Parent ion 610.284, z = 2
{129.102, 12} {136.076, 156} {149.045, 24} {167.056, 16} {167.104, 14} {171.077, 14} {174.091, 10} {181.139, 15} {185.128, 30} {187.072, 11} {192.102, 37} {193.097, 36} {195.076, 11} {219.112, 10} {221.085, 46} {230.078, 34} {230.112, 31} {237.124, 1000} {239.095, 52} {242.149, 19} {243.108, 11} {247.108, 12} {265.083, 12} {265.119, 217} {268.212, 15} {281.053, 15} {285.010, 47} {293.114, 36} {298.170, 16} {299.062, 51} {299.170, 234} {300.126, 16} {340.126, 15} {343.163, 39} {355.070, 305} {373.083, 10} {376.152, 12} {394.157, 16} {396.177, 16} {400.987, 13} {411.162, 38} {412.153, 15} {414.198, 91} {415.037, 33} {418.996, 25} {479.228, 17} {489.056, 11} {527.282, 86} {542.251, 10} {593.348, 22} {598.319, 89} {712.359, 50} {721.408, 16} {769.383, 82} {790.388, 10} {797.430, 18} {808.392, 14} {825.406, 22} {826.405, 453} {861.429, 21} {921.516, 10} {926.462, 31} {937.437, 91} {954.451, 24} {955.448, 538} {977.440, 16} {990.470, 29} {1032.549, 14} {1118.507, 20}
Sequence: TYEGGNALDGGR(+10.01) (confidence 99%)
Modifications: a heavy SILAC label on R12
Chemical formula: C43[13C]6H76N12[15N]4O20
Theoretical neutral mass: 1218.5504 Da
Bonds covered: 11 of 11
Precursor neutral mass: 1218.553 Da
Order not fixed by the main ion series: none
Peak assignments: 136.076 [immonium Y], 185.128 [y1], 187.072 [internal EG], 230.078 [internal DGG], 237.124 [a2], 242.149 [y2], 243.108 [internal GNA], 247.108 [b2-H2O], 265.119 [b2], 293.114 [internal YE], 299.170 [y3], 343.163 [internal LDGG], 376.152 [b3-H2O], 394.157 [b3], 414.198 [y4], 527.282 [y5], 598.319 [y6], 712.359 [y7], 769.383 [y8], 808.392 [y9-H2O], 826.405 [y9], 937.437 [y10-H2O], 955.448 [y10], 1118.507 [y11]

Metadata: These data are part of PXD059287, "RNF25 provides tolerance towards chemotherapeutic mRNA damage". The specimen is from Homo sapiens. The protease here was trypsin. MS instrument: Q Exactive Plus | fragmentation: HCD.